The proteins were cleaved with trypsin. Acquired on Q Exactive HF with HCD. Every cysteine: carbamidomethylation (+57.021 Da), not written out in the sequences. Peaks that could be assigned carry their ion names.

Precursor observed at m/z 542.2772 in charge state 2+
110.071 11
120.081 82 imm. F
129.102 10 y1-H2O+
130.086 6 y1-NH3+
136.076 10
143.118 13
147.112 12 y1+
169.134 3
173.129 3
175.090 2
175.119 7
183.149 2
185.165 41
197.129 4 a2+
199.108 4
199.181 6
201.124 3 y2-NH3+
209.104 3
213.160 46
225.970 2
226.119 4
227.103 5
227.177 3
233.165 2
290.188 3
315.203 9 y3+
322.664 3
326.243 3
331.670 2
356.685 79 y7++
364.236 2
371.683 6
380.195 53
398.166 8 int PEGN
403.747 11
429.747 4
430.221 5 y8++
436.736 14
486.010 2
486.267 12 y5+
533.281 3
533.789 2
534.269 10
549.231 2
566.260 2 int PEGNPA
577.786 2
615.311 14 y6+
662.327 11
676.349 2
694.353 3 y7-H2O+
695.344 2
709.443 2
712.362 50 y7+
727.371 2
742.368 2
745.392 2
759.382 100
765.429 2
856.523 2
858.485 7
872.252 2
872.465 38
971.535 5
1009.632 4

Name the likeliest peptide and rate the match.
[Gln->pyro-Glu]-QLFPEGNPAK
ID confidence: near certain
Further peaks fit a co-eluting peptide: LVLPQMVER [z=2] - y1+ 175.119 | b2+ 213.160 | b3+ 326.243 | y4+ 534.269 | y5+ 662.327 | y6+ 759.382 | y7+ 872.465 | y8+ 971.535